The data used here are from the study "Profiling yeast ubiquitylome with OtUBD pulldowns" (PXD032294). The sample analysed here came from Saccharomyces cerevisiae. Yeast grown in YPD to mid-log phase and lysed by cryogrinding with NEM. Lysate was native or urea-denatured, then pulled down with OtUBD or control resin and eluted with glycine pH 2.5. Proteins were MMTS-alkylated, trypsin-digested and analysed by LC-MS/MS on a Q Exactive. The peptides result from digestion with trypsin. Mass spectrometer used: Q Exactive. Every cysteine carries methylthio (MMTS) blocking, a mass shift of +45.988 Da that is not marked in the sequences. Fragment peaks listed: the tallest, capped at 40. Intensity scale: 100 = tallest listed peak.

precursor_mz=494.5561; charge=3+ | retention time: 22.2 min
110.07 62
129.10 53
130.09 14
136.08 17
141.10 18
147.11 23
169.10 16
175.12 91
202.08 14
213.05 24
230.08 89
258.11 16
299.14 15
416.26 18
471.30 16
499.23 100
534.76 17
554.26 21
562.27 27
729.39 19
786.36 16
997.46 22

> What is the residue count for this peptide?
Length: 13 residues.

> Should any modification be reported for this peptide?
No modifications to list.

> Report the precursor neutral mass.
That works out to 1480.646 Da: (m/z − 1.00728) × 3.

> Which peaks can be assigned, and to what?
110.07,imm. H
136.08,imm. Y
141.10,internal-PA-CO
169.10,internal-PA
175.12,y1+
202.08,a2+
213.05,b2-NH3+
230.08,b2+
299.14,internal-PNS
499.23,y8++
534.76,y9++
562.27,y4+
786.36,y6+
997.46,y8+

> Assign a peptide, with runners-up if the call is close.
NDSPAPNSHHSYR
Confidence: 99%

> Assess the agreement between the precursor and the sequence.
The error is +1.4 ppm, given a calculated m/z of 494.5554.

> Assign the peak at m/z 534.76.
At m/z 534.76 the ion is y9++, which denotes the last 9 residues (APNSHHSYR), charge 2+.

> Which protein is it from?
Serine/threonine-protein kinase AKL1 (AKL1, P38080), residues 983 to 995.